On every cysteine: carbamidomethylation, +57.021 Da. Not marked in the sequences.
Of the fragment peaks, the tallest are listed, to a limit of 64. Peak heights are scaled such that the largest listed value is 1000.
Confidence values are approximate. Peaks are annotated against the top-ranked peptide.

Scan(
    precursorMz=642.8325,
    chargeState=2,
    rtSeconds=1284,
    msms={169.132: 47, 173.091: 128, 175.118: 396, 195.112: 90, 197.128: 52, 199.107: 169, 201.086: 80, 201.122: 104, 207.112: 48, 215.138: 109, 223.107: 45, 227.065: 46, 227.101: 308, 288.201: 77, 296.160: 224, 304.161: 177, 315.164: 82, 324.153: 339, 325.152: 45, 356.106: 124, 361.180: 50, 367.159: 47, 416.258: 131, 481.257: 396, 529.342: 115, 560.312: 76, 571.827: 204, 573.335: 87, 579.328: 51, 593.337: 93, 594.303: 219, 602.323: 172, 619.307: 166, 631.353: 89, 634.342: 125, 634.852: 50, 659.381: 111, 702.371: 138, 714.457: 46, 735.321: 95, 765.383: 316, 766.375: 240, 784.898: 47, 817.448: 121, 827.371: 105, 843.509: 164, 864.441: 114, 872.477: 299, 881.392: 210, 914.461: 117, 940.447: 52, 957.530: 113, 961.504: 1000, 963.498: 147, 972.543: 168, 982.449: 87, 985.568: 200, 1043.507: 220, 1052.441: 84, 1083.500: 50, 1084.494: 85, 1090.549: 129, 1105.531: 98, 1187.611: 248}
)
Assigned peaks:
| m/z | ion |
|---|---|
| 169.132 | int PV-28 |
| 175.118 | y1 |
| 195.112 | b2 |
| 197.128 | int PV |
| 199.107 | int PE-28 |
| 227.101 | int PE |
| 296.160 | a3 |
| 304.161 | y2 |
| 324.153 | b3 |
| 481.257 | y8^2 |
| 594.303 | y10^2 |
| 602.323 | y5 |
| 765.383 | y6 |
| 961.504 | y8 |
| 1090.549 | y9 |
| 1187.611 | y10 |
Assignment: PPEPVYANIER
Reliability: 99%
Alternatives: none
Molecular formula: C58H89N15O18 | Theoretical neutral mass: 1283.6510 Da | Error: -0.4 ppm | Protein: Rho GTPase-activating protein 27 (ARHGAP27, Q6ZUM4) | Observed mass: 1283.650 Da | Residues the ladder does not order: P4-V5, A7-I9

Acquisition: Origin (species): Homo sapiens. Conditions of this sample: run type: fraction series; strain: Jurkat; material: cell lysate; extract: ubiquitinated peptides (COFRADIC enrichment); method: Q Exactive. Peptides were fragmented with HCD.